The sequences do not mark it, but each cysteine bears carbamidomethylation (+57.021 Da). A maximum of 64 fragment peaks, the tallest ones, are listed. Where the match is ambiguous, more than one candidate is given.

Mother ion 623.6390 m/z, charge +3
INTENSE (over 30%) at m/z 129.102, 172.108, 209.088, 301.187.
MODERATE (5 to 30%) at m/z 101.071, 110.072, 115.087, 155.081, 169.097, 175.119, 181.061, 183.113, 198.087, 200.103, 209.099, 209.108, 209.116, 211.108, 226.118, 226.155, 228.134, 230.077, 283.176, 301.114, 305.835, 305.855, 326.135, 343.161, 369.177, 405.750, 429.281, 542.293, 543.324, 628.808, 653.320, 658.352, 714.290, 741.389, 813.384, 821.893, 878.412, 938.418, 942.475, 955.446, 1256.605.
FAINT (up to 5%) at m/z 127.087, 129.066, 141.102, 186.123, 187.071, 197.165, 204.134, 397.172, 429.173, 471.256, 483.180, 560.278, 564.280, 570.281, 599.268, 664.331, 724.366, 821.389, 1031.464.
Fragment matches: 101.071 (immonium Q); 129.102 (y1-H2O); 186.123 (y2-H2O); 204.134 (y2); 211.108 (b2-NH3); 228.134 (b2); 283.176 (y3-H2O); 301.187 (y3); 326.135 (b3-NH3); 343.161 (b3); 397.172 (b4-NH3); 429.281 (y4); 543.324 (y5); 628.808 (y11++); 658.352 (y6); 664.331 (y12++); 821.389 (y15++); 821.893 (y15++ isotope); 878.412 (y16++); 1031.464 (y9); 1256.605 (y11)
Candidates, best first:
* LNDAQAPKEEDN[Deamidated]NKPGK (fairly confident, 90%)
* LNDAQAPKEEDNN[Deamidated]KPGK (doubtful, 10%)
Positional isomers that this scan does not fully resolve.
Modified residues: deamidation on N12; Molecular formula: C77H125N23O31; Error: +2.1 ppm; Share of listed intensity explained: 38%; Bonds covered: 11 of 16; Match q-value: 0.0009; Taxon: Staphylococcus aureus; Order taken from the database: A4-Q5, P7-K8, E9-D11, G16-K17

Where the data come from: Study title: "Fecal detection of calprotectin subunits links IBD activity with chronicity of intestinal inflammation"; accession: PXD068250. The sample material stems from Homo sapiens. The proteins had been digested by trypsin. Mass spectrometer: Orbitrap Eclipse. Fragmentation method: HCD.